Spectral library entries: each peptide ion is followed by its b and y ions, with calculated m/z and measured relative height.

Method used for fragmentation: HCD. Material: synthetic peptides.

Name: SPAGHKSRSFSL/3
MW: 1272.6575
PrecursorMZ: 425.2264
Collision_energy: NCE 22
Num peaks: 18
132.102 11 y1
185.092 14 b2
219.134 4 y2
225.608 1 b5++
256.129 3 b3
289.656 2 b6++
313.151 1 b4
411.222 1 b8++
412.735 7 y7++
450.210 1 b5
481.264 5 y8++
509.775 21 y9++
528.273 11 b10++
545.294 100 y10++
571.789 39 b11++
593.820 48 y11++
696.367 6 y6
824.462 3 y7

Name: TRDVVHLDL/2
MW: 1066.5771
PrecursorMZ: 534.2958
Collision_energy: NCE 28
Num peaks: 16
132.102 2 y1
247.129 7 y2
258.156 1 b2
354.693 99 b6++
360.213 6 y3
373.183 2 b3
411.235 33 b7++
468.749 100 b8++
472.251 4 b4
497.272 10 y4
571.320 39 b5
596.340 1 y5
708.379 42 b6
810.436 2 y7
821.463 3 b7
936.490 1 b8

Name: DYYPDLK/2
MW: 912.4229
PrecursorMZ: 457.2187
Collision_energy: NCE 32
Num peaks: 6
147.113 48 y1
260.197 81 y2
279.098 22 b2
375.224 16 y3
472.277 100 y4
635.340 81 y5

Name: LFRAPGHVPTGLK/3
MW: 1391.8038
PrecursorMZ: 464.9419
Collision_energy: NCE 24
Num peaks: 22
147.113 8 y1
258.163 7 y5++
260.197 1 y2
307.697 2 y6++
317.218 3 y3
376.227 62 y7++
390.219 100 b7++
418.266 3 y4
439.753 57 b8++
453.264 1 y9++
488.298 2 b4
488.782 1 y10++
515.319 98 y5
538.804 1 b10++
566.833 3 y11++
567.314 8 b11++
614.387 18 y6
623.856 9 b12++
640.367 8 y12++
642.372 12 b6
779.431 19 b7
878.500 10 b8

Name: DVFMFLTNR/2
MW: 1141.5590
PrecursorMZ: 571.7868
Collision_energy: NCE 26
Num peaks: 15
175.119 2 y1
215.103 35 b2
289.162 6 y2
325.685 2 y5++
362.171 47 b3
390.210 21 y3
391.205 5 y6++
464.739 22 y7++
493.212 11 b4
503.294 39 y4
640.280 6 b5
650.362 100 y5
753.364 3 b6
781.403 62 y6
928.471 75 y7

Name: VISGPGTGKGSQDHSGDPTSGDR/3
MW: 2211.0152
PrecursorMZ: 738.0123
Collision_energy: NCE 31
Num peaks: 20
175.119 9 y1
213.160 23 b2
300.192 4 b3
514.723 6 y10++
632.300 70 y6
704.844 5 b15++
708.293 8 y14++
772.340 5 y15++
790.869 21 b17++
800.851 11 y16++
804.348 11 y8
851.375 8 y17++
879.885 7 y18++
891.380 16 y9
928.412 29 y19++
956.923 17 y20++
1000.439 100 y21++
1019.459 4 b22++
1028.439 9 y10
1056.981 4 y22++

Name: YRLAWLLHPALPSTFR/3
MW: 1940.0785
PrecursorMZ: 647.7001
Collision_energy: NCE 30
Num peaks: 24
175.119 5 y1
217.132 3 b3++
304.164 2 y5++
345.690 1 b5++
360.706 1 y6++
396.224 3 y7++
402.232 3 b6++
423.235 1 y3
444.751 31 y8++
510.267 1 y4
527.303 34 b8++
575.830 3 b9++
607.320 46 y5
611.348 13 b10++
667.890 9 b11++
690.372 5 b5
720.404 13 y6
791.441 12 y7
803.456 17 b6
811.464 3 y14++
888.494 100 y8
889.515 43 y15++
916.540 67 b7
1053.599 28 b8